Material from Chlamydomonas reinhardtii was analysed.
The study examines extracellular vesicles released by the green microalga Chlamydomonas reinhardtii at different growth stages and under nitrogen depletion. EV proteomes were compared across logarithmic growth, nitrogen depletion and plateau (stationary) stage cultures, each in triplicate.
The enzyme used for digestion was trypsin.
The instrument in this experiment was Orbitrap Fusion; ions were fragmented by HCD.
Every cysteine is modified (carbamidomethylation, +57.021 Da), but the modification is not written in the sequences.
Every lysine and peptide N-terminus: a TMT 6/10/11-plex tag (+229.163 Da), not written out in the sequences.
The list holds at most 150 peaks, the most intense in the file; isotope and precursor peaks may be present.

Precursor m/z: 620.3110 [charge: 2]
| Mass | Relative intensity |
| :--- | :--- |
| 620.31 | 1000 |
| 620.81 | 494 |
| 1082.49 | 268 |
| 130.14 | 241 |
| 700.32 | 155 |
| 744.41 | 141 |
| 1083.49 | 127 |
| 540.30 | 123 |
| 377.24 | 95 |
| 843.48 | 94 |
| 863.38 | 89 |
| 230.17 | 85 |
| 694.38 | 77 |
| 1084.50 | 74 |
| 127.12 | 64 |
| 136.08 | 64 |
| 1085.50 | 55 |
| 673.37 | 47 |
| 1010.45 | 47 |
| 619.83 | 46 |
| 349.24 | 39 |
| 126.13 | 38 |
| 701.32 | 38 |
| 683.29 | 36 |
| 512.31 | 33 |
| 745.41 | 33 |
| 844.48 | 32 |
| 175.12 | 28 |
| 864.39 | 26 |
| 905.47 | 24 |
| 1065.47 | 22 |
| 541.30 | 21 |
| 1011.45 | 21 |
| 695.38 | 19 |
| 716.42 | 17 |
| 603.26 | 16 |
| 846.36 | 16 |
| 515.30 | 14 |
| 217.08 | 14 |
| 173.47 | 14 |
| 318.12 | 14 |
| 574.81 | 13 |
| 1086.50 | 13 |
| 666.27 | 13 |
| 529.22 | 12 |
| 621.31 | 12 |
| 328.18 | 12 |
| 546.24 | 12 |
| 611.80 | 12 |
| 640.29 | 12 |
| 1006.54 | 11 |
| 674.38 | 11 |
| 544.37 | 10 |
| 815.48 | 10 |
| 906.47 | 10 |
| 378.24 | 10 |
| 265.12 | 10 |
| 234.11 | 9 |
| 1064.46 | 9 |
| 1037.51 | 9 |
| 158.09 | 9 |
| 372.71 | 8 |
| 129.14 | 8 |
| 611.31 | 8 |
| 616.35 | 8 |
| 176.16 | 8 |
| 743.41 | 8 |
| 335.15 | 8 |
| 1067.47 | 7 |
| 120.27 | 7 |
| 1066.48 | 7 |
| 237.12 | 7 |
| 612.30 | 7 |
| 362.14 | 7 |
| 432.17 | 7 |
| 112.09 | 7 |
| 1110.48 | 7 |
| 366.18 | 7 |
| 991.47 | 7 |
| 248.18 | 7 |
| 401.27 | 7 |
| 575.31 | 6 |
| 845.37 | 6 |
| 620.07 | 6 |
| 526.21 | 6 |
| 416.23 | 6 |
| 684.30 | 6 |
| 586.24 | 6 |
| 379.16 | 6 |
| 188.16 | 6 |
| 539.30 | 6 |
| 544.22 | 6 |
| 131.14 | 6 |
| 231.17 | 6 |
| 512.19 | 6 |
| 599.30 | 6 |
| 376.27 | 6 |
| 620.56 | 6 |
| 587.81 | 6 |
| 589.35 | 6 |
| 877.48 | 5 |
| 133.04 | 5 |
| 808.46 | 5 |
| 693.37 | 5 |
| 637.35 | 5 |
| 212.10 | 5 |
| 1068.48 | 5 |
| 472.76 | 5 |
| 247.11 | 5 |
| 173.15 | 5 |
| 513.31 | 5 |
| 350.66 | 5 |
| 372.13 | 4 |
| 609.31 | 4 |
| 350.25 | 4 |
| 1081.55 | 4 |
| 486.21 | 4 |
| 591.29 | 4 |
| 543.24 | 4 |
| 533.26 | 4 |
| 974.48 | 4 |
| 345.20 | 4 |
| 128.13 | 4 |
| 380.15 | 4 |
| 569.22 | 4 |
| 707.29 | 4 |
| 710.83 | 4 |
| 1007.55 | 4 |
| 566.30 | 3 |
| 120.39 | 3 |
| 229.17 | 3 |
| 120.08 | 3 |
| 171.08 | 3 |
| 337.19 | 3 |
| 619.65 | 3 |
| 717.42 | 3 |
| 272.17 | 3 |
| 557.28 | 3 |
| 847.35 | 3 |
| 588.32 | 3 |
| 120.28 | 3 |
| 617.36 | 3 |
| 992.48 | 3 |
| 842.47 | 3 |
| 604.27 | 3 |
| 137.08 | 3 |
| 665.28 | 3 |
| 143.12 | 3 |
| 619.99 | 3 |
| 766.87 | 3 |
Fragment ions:
175.12 y1
335.15 y2
546.24 y4
603.26 y5
700.32 y6
350.66 y6++
863.38 y7
377.24 b1
540.30 b2
637.35 b3
694.38 b4
905.47 b6
158.09 y1-NH3
318.12 y2-NH3
432.17 y3-NH3
529.22 y4-NH3
586.24 y5-NH3
683.29 y6-NH3
846.36 y7-NH3
349.24 a1
512.31 a2
877.48 a6
611.31 parent-H2O++
611.80 parent-NH3++
620.31 parent++
212.10 internal PN
366.18 internal PGPN
372.13 internal PNC
526.21 internal PGPNC
112.09 immonium R-NH3
120.08 immonium F
133.04 immonium C(cam)
136.08 immonium Y
230.17 cleaved tag
126.13 reporter ion
127.12 reporter ion
128.13 reporter ion
129.14 reporter ion
130.14 reporter ion
131.14 reporter ion
137.08 immonium Y isotope
231.17 cleaved tag isotope
350.25 a1 isotope
378.24 b1 isotope
513.31 a2 isotope
541.30 b2 isotope
604.27 y5 isotope
612.30 parent-NH3++ isotope
620.81 parent++ isotope
621.31 parent++ 2nd isotope
684.30 y6-NH3 isotope
695.38 b4 isotope
701.32 y6 isotope
864.39 y7 isotope
906.47 b6 isotope
Candidate: FYPGPNCR
P(correct): 99%
Lower-ranked matches: n/a
Modified residues: only the fixed ones
Chemical formula: C53[13C]4H83N14[15N]O14S
Monoisotopic mass: 1238.6069 Da
Explained intensity: 67%
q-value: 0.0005
From protein: C-type lectin domain-containing protein (CHLRE_12g552300v5, A0A2K3D619)
Organism: Chlamydomonas reinhardtii
Observed mass: 1238.607 Da
Residues whose order the peaks leave open: P5-N6